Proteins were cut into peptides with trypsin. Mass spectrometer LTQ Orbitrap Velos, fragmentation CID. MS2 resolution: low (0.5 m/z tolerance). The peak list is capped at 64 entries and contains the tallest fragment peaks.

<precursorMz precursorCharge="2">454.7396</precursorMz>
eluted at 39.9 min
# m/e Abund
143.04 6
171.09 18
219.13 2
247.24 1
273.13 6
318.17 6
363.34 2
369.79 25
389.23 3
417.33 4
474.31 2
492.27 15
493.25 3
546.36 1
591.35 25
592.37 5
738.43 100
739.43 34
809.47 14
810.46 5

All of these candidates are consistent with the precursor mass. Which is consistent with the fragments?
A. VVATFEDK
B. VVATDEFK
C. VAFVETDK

Option C. How many b and y ions does each candidate match? 1 for A, 1 for B and 10 for C.

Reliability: very strong
Peak annotations: y3 363.34 | y4 492.27 | y5 591.35 | y6 738.43 | y6 2+ 369.79 | y7 809.47 | b2 171.09 | b3 318.17 | b4 417.33 | b5 546.36 | y4-H2O 474.31 | a2 143.04 | a4 389.23 | y4 iso1 493.25 | y5 iso1 592.37 | y6 iso1 739.43 | y7 iso1 810.46